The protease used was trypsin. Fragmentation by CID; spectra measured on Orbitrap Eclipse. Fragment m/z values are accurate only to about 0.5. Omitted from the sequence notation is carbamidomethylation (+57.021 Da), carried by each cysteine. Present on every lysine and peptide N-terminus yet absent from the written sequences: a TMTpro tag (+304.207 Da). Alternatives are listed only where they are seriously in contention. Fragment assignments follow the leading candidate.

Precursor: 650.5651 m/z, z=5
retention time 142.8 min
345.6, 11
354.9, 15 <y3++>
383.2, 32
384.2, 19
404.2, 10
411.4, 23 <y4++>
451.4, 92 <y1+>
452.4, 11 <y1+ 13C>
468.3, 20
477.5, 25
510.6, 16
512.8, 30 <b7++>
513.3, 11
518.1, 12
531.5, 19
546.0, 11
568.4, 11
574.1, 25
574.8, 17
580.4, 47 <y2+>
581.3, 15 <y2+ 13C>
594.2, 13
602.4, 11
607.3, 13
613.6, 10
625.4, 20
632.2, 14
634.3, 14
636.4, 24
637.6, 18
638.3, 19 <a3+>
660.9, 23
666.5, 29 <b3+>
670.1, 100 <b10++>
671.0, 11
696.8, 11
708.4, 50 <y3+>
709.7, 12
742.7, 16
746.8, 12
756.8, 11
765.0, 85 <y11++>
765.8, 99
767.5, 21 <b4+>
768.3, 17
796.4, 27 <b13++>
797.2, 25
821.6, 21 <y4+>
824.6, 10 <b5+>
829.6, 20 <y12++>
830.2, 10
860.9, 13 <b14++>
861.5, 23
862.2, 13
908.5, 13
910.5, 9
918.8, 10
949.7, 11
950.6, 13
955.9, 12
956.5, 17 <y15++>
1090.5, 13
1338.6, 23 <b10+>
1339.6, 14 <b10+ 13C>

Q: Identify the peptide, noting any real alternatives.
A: ITFTGEADQAPGVEPGDIVLLLQEK [0.99]

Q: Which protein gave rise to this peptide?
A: DnaJ homolog subfamily A member 2 (Dnaja2, Q9QYJ0), residues 231 to 255.